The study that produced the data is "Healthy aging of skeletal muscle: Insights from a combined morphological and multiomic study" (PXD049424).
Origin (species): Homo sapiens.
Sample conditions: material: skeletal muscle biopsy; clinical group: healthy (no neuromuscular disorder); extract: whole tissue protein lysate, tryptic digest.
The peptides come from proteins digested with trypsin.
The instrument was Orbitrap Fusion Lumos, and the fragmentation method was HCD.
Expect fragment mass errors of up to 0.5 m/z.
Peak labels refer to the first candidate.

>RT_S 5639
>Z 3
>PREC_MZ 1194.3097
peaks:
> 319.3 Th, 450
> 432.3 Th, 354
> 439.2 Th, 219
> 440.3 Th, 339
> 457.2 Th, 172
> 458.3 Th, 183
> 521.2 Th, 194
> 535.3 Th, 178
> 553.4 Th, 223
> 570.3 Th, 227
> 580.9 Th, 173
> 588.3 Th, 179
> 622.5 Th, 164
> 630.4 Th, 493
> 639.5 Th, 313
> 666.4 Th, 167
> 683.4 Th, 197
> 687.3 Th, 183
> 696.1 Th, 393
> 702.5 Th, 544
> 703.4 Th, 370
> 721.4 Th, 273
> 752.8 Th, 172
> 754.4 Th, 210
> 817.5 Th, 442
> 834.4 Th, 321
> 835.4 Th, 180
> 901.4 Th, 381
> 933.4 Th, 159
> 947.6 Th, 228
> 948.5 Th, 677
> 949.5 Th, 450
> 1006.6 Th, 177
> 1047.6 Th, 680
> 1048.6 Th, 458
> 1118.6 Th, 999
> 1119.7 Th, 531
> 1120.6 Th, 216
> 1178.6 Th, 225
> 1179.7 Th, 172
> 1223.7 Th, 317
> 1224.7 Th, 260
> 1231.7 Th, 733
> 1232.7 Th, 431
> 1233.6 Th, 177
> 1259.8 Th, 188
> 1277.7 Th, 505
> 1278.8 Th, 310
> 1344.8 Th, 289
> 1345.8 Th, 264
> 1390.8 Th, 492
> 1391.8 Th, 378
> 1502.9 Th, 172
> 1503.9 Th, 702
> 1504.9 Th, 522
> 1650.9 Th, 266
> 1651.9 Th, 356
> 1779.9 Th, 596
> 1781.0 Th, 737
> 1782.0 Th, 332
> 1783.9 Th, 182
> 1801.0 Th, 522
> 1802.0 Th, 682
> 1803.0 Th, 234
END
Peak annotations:
319.3	y3
432.3	y4
702.5	y7
817.5	y8
948.5	y9
1047.6	y10
1118.6	y11
1231.7	y12
1344.8	y13
1502.9	y15
1801.0	y18
901.4	y18 2+
947.6	y27 3+
458.3	b5
1006.6	b10
1178.6	b12
1277.7	b13
639.5	b13 2+
1390.8	b14
696.1	b14 2+
1503.9	b15
752.8	b15 2+
1650.9	b16
1779.9	b17
1783.9	y18-NH3
1259.8	b13-H2O
949.5	y9 isotope
1048.6	y10 isotope
1119.7	y11 isotope
1179.7	b12 isotope
1232.7	y12 isotope
1278.8	b13 isotope
1345.8	y13 isotope
1391.8	b14 isotope
1504.9	b15 isotope
1781.0	b17 isotope
1802.0	y18 isotope
Top hit: GITSVVPSHQATVLLFEPSNGTLLAVMDGNVITAK as its M+1 isotope
Estimated confidence: low, 45%
Other contenders: GITSVVPSHQATVLLFEPSN(+0.98)GTLLAVMDGNVITAK (low, 40%)
Observed mass: 3579.907 Da (M+1 peak)